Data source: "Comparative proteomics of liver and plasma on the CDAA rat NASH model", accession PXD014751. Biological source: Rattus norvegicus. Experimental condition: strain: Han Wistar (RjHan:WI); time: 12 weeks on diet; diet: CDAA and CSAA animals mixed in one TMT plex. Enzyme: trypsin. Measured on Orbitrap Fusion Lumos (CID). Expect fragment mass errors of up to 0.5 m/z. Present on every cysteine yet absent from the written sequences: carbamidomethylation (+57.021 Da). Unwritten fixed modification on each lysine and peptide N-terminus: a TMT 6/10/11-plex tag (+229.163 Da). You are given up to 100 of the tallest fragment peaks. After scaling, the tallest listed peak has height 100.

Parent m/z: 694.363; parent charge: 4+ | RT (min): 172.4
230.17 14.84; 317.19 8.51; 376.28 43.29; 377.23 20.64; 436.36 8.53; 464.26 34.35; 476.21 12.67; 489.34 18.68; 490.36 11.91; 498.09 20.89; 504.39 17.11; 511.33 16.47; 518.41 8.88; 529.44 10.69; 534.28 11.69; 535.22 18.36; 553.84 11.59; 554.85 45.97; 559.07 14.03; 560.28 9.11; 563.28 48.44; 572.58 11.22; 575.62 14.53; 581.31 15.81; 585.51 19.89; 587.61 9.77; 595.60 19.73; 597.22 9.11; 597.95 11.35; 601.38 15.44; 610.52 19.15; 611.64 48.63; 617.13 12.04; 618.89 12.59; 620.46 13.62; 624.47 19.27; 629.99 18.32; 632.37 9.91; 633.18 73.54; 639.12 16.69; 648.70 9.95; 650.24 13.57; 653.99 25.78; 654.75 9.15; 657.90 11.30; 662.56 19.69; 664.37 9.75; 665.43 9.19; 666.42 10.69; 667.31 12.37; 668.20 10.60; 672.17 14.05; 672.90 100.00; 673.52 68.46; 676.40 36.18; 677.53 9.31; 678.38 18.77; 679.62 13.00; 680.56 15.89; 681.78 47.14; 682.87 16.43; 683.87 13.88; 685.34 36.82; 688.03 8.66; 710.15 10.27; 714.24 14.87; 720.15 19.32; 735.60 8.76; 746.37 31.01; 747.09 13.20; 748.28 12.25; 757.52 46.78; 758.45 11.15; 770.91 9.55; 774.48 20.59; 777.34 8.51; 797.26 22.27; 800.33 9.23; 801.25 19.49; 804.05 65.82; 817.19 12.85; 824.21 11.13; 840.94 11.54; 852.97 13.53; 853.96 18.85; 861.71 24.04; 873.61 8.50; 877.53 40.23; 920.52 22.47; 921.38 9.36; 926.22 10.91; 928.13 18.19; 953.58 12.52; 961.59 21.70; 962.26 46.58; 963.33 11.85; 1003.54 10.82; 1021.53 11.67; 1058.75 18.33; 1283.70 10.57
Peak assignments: y1 +K (376.28) | y2 +Q (504.39) | y9++ (672.90) | y10++ +F (746.37) | y11++ +D (804.05) | y12++ +F (877.53) | y13++ +T (928.13) | b5 (757.52) | b6 +Y (920.52) | b7 +T (1021.53) | b9 +FD (1283.70) | b7-H2O (1003.54) | b5 iso1 (758.45) | b6 iso1 (921.38)
Proposed peptide: LLGDEYTFDFPPHHCVIQK (99%)
Modified residues: only the fixed ones; Theoretical neutral mass: 2773.4304 Da; Share of listed intensity explained: 22%; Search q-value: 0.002; Neutral mass: 2773.423 Da